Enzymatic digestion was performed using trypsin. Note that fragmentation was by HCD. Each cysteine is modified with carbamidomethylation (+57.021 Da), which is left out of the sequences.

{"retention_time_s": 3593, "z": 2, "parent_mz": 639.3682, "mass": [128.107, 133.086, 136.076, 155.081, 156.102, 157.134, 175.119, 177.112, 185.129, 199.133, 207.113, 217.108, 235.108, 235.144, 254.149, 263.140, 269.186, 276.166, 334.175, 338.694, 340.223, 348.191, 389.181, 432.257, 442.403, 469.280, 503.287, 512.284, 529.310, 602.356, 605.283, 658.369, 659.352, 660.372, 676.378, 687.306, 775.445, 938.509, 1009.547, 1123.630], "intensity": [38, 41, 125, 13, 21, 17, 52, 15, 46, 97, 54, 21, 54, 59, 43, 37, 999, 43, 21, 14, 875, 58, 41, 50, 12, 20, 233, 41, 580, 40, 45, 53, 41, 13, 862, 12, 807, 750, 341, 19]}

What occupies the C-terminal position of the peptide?
Arginine, written R.

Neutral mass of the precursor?
Evaluating 2 × (m/z − 1.00728) gives 1276.722 Da.

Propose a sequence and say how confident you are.
(+42.01)-ILAYVFPGVTR
Conf.: 0.99
Competing matches: n/a

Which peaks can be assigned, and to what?
y(1)	175.119
y(2)	276.166
y(4)	432.257
y(5)	529.310
y(6)	676.378
y(6)++	338.694
y(7)	775.445
y(8)	938.509
y(9)	1009.547
b(1)	156.102
b(2)	269.186
b(3)	340.223
b(4)	503.287
b(5)	602.356
y(5)-NH3	512.284
y(6)-H2O	658.369
y(6)-NH3	659.352
a(1)	128.107
internal PG	155.081
internal LA-CO	157.134
internal LA	185.129
internal AY-CO	207.113
internal AY	235.108
internal YV-CO	235.144
internal PGV	254.149
internal YV	263.140
internal AYV	334.175
internal LAY	348.191
immonium Y	136.076

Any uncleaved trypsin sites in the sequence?
Zero missed sites.

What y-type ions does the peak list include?
y1, y2, y4, y5, y6, y7, y8 and y9.